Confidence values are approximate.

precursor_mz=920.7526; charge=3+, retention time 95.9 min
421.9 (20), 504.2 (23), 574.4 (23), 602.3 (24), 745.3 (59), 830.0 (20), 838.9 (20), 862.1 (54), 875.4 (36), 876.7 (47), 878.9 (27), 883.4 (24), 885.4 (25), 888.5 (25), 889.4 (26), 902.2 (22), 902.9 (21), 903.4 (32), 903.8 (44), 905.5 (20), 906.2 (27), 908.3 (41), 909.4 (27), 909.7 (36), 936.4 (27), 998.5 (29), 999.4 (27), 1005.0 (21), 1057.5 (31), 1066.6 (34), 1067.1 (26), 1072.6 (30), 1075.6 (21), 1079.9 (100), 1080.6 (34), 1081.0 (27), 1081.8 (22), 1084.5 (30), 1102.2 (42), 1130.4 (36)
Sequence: YPNQVYYRPVDQYSNQNNFVHD
Match confidence: 0.60
Alternative assignments: none
Peak labels:
574.4: a_5
602.3: b_5
745.3: y_6
830.0: y_14-18^2
838.9: y_14^2
876.7: b_21^3
998.5: y_16^2
1066.6: b_8-18
1079.9: y_17^2
1084.5: b_8

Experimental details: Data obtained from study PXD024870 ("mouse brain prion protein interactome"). Source organism: Mus musculus. Recorded for this sample: material: brain; genotype: wild type; treatment: formaldehyde perfusion crosslinking; extract: PrP co-immunoprecipitate (D18 antibody). The peptides come from proteins digested with trypsin. Acquisition details: instrument Orbitrap Fusion ETD, fragmentation CID. The fragment scans are low resolution (about ±0.5 m/z).